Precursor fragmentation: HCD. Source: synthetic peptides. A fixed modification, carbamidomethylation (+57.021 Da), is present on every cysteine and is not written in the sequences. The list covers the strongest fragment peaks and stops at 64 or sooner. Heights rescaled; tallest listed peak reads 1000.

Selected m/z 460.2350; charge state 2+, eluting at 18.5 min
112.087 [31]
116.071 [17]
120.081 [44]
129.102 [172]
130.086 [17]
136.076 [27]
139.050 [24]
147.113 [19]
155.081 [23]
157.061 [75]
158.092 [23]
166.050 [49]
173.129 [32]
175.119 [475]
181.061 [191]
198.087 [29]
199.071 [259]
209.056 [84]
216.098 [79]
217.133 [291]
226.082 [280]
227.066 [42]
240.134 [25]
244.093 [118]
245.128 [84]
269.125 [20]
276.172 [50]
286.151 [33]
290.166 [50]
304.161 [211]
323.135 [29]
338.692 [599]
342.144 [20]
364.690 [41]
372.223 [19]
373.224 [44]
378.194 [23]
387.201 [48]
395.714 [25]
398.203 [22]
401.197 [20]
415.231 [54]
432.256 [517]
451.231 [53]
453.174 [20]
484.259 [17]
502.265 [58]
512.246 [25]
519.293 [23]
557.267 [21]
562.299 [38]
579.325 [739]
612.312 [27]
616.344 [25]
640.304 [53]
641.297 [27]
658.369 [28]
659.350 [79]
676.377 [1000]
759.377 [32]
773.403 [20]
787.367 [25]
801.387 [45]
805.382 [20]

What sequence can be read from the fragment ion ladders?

The precursor at m/z 460.2350, charge 2+, has a neutral mass of 918.455 Da.

y series, C-terminal residue first, counted from water plus a proton (19.018):
y1 175.119: +156.101 = R
y2 304.161: +129.042 = E
y3 432.256: +128.095 = K
y4 579.325: +147.069 = F
y5 676.377: +97.052 = P
Last y -> MH+ (whole peptide): 243.09 = a gap, perhaps D + Q, or E + N, or G + W

Putting the steps together: <243.09>PFKER. This is not a full sequence.

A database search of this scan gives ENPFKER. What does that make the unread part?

Gap 243.09 -> EN (243.086)
The whole peptide comes to 918.456 Da, against 918.455 measured.

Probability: 99%
Labelled peaks:
175.119: y1
304.161: y2
432.256: y3
579.325: y4
290.166: y4(2+)
676.377: y5
338.692: y5(2+)
395.714: y6(2+)
244.093: b2
158.092: y1-NH3
286.151: y2-H2O
415.231: y3-NH3
562.299: y4-NH3
658.369: y5-H2O
659.350: y5-NH3
387.201: y6-NH3(2+)
226.082: b2-H2O
227.066: b2-NH3
323.135: b3-H2O
216.098: a2
451.231: prec-H2O(2+)
217.133: int PF-CO
245.128: int PF
276.172: int FK
373.224: int PFK
502.265: int PFKE
112.087: R-NH3 immonium
120.081: F immonium